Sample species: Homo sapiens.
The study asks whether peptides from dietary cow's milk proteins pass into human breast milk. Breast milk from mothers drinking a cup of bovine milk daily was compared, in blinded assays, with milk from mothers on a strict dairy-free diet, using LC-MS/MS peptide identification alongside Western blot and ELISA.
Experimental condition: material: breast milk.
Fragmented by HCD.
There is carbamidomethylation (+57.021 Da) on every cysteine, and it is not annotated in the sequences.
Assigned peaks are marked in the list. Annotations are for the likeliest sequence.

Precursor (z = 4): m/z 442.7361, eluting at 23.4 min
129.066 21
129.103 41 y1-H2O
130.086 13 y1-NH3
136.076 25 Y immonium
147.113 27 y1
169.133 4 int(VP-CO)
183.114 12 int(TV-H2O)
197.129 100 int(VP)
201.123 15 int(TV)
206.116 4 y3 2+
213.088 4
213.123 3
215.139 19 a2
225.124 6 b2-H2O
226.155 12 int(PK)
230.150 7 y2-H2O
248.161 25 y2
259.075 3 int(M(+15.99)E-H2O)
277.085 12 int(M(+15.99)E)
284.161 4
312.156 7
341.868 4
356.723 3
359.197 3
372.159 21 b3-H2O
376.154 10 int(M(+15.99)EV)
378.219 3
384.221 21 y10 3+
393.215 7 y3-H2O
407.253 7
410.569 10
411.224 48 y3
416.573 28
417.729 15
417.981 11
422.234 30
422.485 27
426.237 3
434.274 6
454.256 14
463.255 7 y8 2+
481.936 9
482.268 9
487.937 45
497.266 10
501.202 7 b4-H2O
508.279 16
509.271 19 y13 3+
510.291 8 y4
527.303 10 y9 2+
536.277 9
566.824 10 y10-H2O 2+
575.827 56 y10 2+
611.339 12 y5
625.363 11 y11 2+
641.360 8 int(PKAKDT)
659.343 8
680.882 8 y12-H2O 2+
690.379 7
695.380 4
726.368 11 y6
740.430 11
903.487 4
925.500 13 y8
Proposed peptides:
1) EIM(+15.99)EVPKAKDTVYTK | confident, 99%
PTMs: oxidation on M3
Theoretical neutral mass: 1766.9124 Da
Precursor mass error: +1.6 ppm
Backbone bonds with an ion: 11 of 14
Source protein: Beta-casein (CSN2, P05814)
Location: 97-111
Observed mass: 1766.915 Da